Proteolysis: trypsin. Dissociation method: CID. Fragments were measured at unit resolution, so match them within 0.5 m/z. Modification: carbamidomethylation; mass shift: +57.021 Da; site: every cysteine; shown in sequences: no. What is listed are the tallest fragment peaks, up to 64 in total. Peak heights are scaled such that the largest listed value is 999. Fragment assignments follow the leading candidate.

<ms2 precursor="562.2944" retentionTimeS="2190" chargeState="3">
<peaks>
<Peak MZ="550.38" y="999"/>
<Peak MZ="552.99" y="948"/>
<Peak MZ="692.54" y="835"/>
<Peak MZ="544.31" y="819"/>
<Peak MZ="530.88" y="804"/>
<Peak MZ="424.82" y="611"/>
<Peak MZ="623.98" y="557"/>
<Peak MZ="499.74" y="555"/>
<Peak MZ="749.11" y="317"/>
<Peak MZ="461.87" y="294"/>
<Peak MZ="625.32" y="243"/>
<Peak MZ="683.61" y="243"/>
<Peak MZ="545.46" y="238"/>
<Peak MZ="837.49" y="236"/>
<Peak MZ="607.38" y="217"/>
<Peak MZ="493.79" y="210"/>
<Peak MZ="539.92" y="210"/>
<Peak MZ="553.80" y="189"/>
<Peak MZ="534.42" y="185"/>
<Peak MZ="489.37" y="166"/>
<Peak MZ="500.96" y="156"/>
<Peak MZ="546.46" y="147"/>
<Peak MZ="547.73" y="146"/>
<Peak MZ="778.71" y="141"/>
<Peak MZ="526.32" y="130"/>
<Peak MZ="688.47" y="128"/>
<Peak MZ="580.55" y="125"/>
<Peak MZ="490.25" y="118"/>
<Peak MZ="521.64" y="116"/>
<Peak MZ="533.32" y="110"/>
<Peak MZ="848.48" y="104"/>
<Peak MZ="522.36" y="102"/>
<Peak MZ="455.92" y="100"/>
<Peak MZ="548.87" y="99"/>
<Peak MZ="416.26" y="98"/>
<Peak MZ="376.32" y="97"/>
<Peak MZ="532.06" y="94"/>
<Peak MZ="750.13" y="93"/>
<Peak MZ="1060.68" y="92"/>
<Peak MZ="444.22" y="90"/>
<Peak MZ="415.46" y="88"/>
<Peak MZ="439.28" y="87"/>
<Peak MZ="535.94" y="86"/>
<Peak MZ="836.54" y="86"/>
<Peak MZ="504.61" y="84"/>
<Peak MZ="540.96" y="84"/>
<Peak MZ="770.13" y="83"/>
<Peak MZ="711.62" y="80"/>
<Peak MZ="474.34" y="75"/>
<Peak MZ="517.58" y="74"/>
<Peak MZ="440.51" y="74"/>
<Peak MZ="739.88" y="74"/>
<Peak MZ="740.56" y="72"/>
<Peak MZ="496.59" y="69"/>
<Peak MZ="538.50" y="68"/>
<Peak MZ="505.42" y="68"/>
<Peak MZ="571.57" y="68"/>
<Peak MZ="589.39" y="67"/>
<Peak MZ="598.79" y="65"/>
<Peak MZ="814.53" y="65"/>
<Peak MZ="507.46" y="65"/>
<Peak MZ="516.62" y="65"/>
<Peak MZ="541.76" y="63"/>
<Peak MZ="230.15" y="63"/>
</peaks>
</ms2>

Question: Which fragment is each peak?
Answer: {"376.32": "y3 +TKK", "489.37": "y4 +I", "688.47": "y6 +QA", "848.48": "y7 +C", "424.82": "y7++", "1060.68": "y9 +PD", "530.88": "y9++", "580.55": "y10++ +V", "623.98": "y11++ +S", "692.54": "y12++ +H", "749.11": "y13++ +L", "439.28": "b4", "526.32": "b5 +S", "625.32": "b6 +V", "837.49": "b8 +PD", "598.79": "b11++ +CQA", "770.13": "b14++ +ITK", "571.57": "y10-H2O++", "739.88": "y13-H2O++", "607.38": "b6-H2O"}

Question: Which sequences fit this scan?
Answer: STLHSVPDCQAITKK
Certainty: high
Also possible: none close

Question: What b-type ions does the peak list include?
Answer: b4, b5, b6, b8, b11 and b14.

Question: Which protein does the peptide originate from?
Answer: Uncharacterized protein (NWMN_1354, A0A0H3KCS1), residues 99 to 113.

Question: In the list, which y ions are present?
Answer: y3, y4, y6, y7, y9, y10, y11, y12 and y13.